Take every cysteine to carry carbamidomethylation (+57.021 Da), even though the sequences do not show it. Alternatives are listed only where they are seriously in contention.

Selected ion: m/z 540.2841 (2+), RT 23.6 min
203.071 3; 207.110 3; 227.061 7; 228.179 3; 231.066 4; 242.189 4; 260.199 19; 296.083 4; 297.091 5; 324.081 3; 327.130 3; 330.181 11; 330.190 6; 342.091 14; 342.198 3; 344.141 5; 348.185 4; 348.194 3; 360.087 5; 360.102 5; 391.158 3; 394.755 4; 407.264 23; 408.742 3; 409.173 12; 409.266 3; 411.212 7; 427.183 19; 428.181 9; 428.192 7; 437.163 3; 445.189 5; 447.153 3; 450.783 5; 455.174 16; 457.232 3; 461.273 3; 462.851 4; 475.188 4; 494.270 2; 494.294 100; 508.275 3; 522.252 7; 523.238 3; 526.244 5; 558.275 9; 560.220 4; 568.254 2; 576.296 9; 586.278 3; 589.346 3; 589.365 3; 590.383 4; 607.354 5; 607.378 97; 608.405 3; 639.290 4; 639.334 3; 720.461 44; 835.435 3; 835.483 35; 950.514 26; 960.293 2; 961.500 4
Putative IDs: {"EDDLLSFLK": "99%"}
Mods: none | Molecular formula: C49H78N10O17 | Matched intensity: 62% | Bond coverage: 7 of 8 | Species: Akkermansia muciniphila | Measured neutral mass: 1078.554 Da | Residues the ladder does not order: L8-K9
Identified fragments: 260.20 y2, 407.26 y3, 494.29 y4, 607.38 y5, 720.46 y6, 835.48 y7, 950.51 y8, 360.10 b3, 589.37 y5-H2O, 342.09 b3-H2O, 455.17 b4-H2O, 568.25 b5-H2O, 342.20 internal DLL, 344.14 internal DDL, 461.27 internal LLSF

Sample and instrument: The sample is from Akkermansia muciniphila ATCC BAA-835. Recorded for this sample: strain: ATCC BAA-835; treatment: monoculture; medium: BHI base medium; material: cell pellet; time: 24 h. Proteins were subjected to digestion with trypsin. Acquisition instrument: timsTOF Pro.